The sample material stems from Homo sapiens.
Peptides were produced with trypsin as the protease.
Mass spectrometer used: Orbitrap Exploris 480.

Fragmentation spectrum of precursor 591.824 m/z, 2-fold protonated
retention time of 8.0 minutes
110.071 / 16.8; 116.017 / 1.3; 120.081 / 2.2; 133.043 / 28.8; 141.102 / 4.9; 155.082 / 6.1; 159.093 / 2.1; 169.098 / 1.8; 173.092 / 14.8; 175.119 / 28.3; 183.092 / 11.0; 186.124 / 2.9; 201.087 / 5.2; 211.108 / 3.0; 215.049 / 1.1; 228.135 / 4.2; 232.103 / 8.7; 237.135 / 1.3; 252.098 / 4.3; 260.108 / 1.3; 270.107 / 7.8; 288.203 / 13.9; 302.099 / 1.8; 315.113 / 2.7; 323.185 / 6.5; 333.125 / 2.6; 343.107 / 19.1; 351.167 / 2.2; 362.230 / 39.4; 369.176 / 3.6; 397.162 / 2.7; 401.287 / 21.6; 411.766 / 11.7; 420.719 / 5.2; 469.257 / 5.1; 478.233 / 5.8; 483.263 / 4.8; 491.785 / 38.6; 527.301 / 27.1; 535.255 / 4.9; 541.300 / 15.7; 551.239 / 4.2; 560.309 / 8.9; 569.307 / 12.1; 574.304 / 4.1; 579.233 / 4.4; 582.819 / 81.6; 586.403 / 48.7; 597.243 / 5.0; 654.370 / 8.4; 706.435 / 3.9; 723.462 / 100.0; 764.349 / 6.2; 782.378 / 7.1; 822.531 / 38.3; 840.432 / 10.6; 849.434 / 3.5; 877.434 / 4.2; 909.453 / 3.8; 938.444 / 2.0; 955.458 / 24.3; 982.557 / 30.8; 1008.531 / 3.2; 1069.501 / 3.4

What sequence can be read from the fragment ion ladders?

From precursor m/z 591.824 and charge 2+, the neutral mass comes to 1181.633 Da.

Stepping through the y ions from the C-terminus, beginning from water plus a proton (19.018):
y1 175.119: +156.101 = R
y2 288.203: +113.084 = L/I
y3 401.287: +113.084 = L/I
y4 586.403: +185.116 = K(+57.02)
y5 723.462: +137.059 = H
y6 822.531: +99.069 = V
y7 982.557: +160.026 = C(+57.02)
Last y ion to whole peptide (MH+): 200.08 = a gap that fits A + E (order open)

The b ions, taken from the N-terminus, build up from a proton (1.007):
b2 201.087: +200.080 = a gap that fits A + E (order open)
b(n) 597.243: +396.156 = an unresolved gap
b(n) 1008.531: +411.288 = an unresolved gap
The last b ion falls 156.10 short of MH+ minus water, which corresponds to R

That gives {200.080}C[Carbamidomethyl]VHK[Carbamidomethyl]LLR; these steps do not settle the rest. Mass does not tell L from I, so L stands for either.

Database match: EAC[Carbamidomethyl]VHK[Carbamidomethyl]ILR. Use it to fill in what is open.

EA weighs 200.080, for the gap of 200.080.
Calculated mass 1181.634 Da; observed 1181.633 Da.

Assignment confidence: probable, 90%
Fragment assignments: 110.071 H immonium | 133.043 C(cam) immonium | 173.092 a2 | 175.119 y1 | 201.087 b2 | 237.135 int VH | 260.108 int C[Carbamidomethyl]V | 288.203 y2 | 323.185 int HK[Carbamidomethyl] | 333.125 a3 | 343.107 b3-H2O | 397.162 int C[Carbamidomethyl]VH | 401.287 y3 | 411.766 y6²⁺ | 491.785 y7²⁺ | 527.301 y8²⁺ | 579.233 b5-H2O | 582.819 prec-H2O²⁺ | 586.403 y4 | 597.243 b5 | 706.435 y5-NH3 | 723.462 y5 | 764.349 b6-H2O | 822.531 y6 | 877.434 b7-H2O | 982.557 y7 | 1008.531 b8